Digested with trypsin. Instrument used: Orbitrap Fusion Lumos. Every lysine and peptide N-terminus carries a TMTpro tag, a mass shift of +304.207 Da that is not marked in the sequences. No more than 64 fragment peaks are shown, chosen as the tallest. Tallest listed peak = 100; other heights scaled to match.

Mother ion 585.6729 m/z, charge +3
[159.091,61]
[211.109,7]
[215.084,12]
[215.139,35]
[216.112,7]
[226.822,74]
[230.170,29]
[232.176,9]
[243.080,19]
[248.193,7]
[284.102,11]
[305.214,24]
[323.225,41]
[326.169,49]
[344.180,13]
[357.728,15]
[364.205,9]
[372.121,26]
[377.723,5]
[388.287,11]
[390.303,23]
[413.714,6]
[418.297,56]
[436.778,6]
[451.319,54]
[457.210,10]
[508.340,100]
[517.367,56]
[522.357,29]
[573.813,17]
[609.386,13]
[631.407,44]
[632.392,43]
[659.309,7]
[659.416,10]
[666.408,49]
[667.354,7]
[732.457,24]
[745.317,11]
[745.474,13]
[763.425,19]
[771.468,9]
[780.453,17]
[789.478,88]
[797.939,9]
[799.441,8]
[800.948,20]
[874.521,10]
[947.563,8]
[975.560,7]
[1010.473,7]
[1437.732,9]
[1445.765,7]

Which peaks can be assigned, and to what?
{"451.32": "y1 +K", "508.34": "y2 +G", "609.39": "y3 +T", "666.41": "y4 +G", "780.45": "y5 +N", "418.30": "b1 +L", "517.37": "b2 +V", "631.41": "b3 +N", "732.46": "b4 +T", "789.48": "b5 +G", "975.56": "b6 +W", "763.43": "y5-NH3", "771.47": "b5-H2O", "390.30": "a1", "947.56": "a6", "159.09": "immonium W", "305.21": "intact tag"}

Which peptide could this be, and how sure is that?
1. LVNTGWNGTGK, 0.99

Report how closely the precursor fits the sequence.
The calculated m/z equals 585.6730; accordingly, the error equals -0.2 ppm.

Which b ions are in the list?
b1, b2, b3, b4, b5 and b6.

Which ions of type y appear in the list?
y1, y2, y3, y4 and y5.